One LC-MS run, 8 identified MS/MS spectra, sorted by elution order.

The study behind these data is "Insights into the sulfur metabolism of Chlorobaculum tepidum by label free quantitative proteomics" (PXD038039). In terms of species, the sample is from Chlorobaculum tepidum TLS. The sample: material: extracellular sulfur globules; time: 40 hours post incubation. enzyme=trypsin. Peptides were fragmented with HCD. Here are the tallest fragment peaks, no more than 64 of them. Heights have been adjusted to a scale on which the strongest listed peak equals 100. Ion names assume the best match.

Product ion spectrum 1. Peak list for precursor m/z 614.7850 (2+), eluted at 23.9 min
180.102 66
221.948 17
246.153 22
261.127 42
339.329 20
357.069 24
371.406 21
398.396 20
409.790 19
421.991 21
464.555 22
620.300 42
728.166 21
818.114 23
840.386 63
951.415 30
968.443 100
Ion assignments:
  246.15 y2 +AR
  620.30 y6
  840.39 y8 +GY
  968.44 y9 +Q
  261.13 b2 +IM(ox)
  951.42 y9-NH3
Candidate: IM(ox)QGYSSEAAR (0.90)
Modified residues: oxidation on M2 | Elemental formula: C50H81N15O19S | Protein: LipD protein, putative (CT2049, Q8KAV2) | Species: Chlorobaculum tepidum | Stretches of unproven order: I1-M2, G4-Y5, S6-A9, A10-R11

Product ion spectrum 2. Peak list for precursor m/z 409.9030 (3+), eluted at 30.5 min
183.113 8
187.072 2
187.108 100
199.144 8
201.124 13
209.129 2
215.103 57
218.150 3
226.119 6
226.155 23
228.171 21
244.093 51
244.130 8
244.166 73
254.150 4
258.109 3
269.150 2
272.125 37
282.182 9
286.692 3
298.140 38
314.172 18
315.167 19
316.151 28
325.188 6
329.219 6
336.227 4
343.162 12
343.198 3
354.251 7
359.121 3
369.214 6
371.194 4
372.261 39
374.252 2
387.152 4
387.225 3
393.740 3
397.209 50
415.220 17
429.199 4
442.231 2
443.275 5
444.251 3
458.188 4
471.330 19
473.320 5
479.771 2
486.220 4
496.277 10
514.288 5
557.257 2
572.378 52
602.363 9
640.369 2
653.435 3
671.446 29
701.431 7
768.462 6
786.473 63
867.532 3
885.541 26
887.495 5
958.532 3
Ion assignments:
  244.17 y2 +PK
  372.26 y3 +K
  471.33 y4 +V
  572.38 y5 +T
  286.69 y5++
  671.45 y6 +V
  336.23 y6++
  786.47 y7 +D
  393.74 y7++
  885.54 y8 +V
  443.28 y8++
  244.09 b3 +AGD
  343.16 b4 +V
  442.23 b5 +V
  557.26 b6 +D
  226.16 y2-H2O
  354.25 y3-H2O
  653.44 y6-H2O
  768.46 y7-H2O
  867.53 y8-H2O
  315.17 a4
  183.11 internal VT-H2O
  187.11 internal DV-CO
  199.14 internal VV
  201.12 internal VT
  215.10 internal DV
  228.17 internal VK
  272.13 internal GDV
  298.14 internal DVT-H2O
  314.17 internal DVV
  316.15 internal DVT
  329.22 internal TVK
  371.19 internal GDVV
  415.22 internal VDVT
  429.20 internal DVVD
Candidate: AGDVVDVTVKPK (0.99)
Modified residues: none | Elemental formula: C54H94N14O18 | Protein: Trigger factor (tig, Q8KB57) | Species: Chlorobaculum tepidum | Stretches of unproven order: A1-D3, P11-K12
Further peaks fit a co-eluting peptide: ASLAGEVEVAKR/3 at m/z 410.57, with b4 343.20, y3 374.25, y4 473.32, y5 602.36, y6 701.43, y8 887.50, y9 958.53

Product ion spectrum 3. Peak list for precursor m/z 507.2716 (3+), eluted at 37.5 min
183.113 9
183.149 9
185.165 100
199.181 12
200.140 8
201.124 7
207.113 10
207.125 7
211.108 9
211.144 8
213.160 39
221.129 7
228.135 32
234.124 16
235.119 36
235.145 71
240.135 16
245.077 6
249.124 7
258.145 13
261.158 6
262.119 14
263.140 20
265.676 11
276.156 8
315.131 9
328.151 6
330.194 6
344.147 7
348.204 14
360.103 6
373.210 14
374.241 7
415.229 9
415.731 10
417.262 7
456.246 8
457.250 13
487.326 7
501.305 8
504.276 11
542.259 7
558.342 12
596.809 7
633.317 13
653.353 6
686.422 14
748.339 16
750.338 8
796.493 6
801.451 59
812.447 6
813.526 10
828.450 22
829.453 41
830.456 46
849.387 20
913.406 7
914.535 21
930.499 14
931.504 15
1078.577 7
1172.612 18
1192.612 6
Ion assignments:
  276.16 y2 +EK
  633.32 y5 +EDL
  748.34 y6 +D
  849.39 y7 +T
  1172.61 y10 +PIL
  211.14 b2 +IP
  348.20 b3 +H
  558.34 b5 +PI
  258.15 y2-H2O
  330.19 b3-H2O
  183.15 a2
Candidate: IPHPILTDEDLEK (0.90)
Modified residues: none | Elemental formula: C68H110N16O23 | Protein: Glutamate synthase [NADPH] large chain (gltB, Q8KFC6) | Species: Chlorobaculum tepidum | Stretches of unproven order: I1-P2, P4-I5, E9-L11, E12-K13

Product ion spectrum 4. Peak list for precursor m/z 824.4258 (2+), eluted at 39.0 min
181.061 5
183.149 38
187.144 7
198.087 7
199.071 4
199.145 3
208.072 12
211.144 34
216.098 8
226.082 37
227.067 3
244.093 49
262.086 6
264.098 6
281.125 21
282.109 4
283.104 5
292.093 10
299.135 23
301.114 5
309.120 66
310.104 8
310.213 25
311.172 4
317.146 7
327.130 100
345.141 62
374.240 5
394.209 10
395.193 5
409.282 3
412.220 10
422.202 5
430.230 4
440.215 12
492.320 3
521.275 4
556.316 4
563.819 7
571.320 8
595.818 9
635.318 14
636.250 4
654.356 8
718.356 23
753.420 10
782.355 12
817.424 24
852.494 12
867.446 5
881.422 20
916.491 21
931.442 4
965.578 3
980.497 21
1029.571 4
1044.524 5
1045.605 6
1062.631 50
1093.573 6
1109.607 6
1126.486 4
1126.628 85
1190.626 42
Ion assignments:
  374.24 y3 +NIK
  521.28 y4 +M(ox)
  635.32 y5 +N
  782.36 y6 +M(ox)
  881.42 y7 +V
  980.50 y8 +V
  1093.57 y9 +I
  1190.63 y10 +P
  595.82 y10++
  244.09 b2 +EN
  345.14 b3 +T
  571.32 y5-CH4SO
  718.36 y6-CH4SO
  817.42 y7-CH4SO
  916.49 y8-CH4SO
  1029.57 y9-CH4SO
  1126.63 y10-CH4SO
  563.82 y10-CH4SO++
  226.08 b2-H2O
  227.07 b2-NH3
  327.13 b3-H2O
  440.22 b4-H2O
  216.10 a2
  317.15 a3
  310.21 internal PIV
  409.28 internal PIVV
  556.32 internal PIVVM(ox)
Candidate: ENTLPIVVM(ox)NM(ox)NIK (0.99)
Modified residues: oxidation on M9 and oxidation on M11 | Elemental formula: C70H122N18O23S2 | Protein: Uridylate kinase (pyrH, P59003) | Species: Chlorobaculum tepidum | Stretches of unproven order: E1-N2, N12-K14

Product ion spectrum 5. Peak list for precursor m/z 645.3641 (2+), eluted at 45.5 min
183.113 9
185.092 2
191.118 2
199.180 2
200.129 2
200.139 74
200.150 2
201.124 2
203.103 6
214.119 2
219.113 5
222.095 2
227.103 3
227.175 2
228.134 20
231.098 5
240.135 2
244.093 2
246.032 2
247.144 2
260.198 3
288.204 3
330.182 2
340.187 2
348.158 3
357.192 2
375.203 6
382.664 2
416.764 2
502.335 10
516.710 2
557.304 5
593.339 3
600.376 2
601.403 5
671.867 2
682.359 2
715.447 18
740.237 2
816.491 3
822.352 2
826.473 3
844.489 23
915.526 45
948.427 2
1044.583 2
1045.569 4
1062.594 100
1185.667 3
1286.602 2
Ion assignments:
  288.20 y2 +LR
  502.34 y4 +TL
  601.40 y5 +V
  715.45 y6 +N
  844.49 y7 +E
  915.53 y8 +A
  1062.59 y9 +F
  228.13 b2 +NI
  375.20 b3 +F
  826.47 y7-H2O
  1044.58 y9-H2O
  1045.57 y9-NH3
  357.19 b3-H2O
  200.14 a2
  183.11 internal VT-H2O
  191.12 internal FA-CO
  199.18 internal LL-CO
  201.12 internal VT
  214.12 internal NV
  219.11 internal FA
  227.18 internal LL
  244.09 internal EN
  348.16 internal FAE
Candidate: NIFAENVTLLR (0.99)
Modified residues: none | Elemental formula: C58H96N16O17 | Protein: Acetylglutamate kinase (argB, P59297) | Species: Chlorobaculum tepidum | Stretches of unproven order: N1-I2, T8-L9, L10-R11

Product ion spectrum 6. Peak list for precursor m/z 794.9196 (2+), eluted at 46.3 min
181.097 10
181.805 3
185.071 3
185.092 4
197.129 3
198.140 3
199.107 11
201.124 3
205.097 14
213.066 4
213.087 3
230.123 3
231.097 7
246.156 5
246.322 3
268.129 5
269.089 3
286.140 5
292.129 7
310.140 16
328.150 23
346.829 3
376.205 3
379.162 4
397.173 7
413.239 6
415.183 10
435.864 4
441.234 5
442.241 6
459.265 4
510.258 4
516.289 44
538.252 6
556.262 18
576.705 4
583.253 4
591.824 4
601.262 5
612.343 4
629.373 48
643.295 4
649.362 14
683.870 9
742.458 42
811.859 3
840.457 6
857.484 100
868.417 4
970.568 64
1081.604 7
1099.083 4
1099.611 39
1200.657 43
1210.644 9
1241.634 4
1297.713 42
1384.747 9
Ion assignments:
  246.16 y2 +AR
  459.27 y4 +NV
  516.29 y5 +G
  629.37 y6 +I
  742.46 y7 +I
  857.48 y8 +D
  970.57 y9 +I
  1099.61 y10 +E
  1200.66 y11 +T
  1297.71 y12 +P
  649.36 y12++
  1384.75 y13 +S
  205.10 b2 +GF
  292.13 b3 +S
  442.24 y4-NH3
  612.34 y6-NH3
  840.46 y8-NH3
  1081.60 y10-H2O
  591.82 y11-H2O++
  683.87 y13-H2O++
  601.26 b6-H2O
  181.10 internal PT-H2O
  185.09 internal SP
  199.11 internal PT
  213.09 internal TE-H2O
  231.10 internal TE
  268.13 internal SPT-H2O
  286.14 internal SPT
  310.14 internal PTE-H2O
  328.15 internal PTE
  415.18 internal SPTE
  441.23 internal PTEI
  556.26 internal PTEID
Candidate: GFSPTEIDIIGNVAR (0.99)
Modified residues: none | Elemental formula: C70H113N19O23 | Protein: Exopolyphosphatase, putative (CT1713, Q8KBS0) | Species: Chlorobaculum tepidum | Stretches of unproven order: G1-F2, N12-V13, A14-R15

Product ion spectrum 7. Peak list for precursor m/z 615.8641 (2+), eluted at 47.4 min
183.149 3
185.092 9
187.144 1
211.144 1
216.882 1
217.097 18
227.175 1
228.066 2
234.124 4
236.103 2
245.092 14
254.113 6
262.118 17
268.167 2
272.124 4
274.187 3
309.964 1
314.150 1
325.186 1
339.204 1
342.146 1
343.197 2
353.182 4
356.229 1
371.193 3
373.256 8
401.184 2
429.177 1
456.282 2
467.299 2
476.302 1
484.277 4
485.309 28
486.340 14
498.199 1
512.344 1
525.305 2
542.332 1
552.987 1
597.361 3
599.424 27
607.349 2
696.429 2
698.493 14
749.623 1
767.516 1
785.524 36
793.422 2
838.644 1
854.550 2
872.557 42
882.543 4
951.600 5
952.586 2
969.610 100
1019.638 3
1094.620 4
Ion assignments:
  274.19 y2 +VR
  373.26 y3 +V
  486.34 y4 +L
  599.42 y5 +L
  698.49 y6 +V
  785.52 y7 +S
  872.56 y8 +S
  969.61 y9 +P
  485.31 y9++
  542.33 y10++ +N
  262.12 b2 +FN
  356.23 y3-NH3
  767.52 y7-H2O
  854.55 y8-H2O
  951.60 y9-H2O
  952.59 y9-NH3
  476.30 y9-H2O++
  245.09 b2-NH3
  342.15 b3-NH3
  429.18 b4-NH3
  234.12 a2
  607.35 prec-NH3++
  185.09 internal PS
  227.18 internal LL
  254.11 internal PSS-H2O
  272.12 internal PSS
  371.19 internal PSSV
  484.28 internal PSSVL
  597.36 internal PSSVLL
Candidate: FNPSSVLLVVR (0.99)
Modified residues: none | Elemental formula: C57H95N15O15 | Protein: Shikimate dehydrogenase (NADP(+)) (aroE, Q8KBH8) | Species: Chlorobaculum tepidum | Stretches of unproven order: V10-R11

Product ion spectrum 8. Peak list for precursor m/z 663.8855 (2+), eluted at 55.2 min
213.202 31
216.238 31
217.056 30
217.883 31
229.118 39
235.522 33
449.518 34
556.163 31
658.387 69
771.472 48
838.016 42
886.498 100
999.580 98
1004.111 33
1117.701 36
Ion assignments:
  658.39 y6
  771.47 y7 +L
  886.50 y8 +D
  999.58 y9 +L
  229.12 b2 +LD
Candidate: LDVLDLAEIVAR (0.90)
Modified residues: none | Elemental formula: C59H103N15O19 | Protein: Iron-sulfur cluster-binding protein (CT2146, Q8KAL0) | Species: Chlorobaculum tepidum | Stretches of unproven order: L1-D2, A7-R12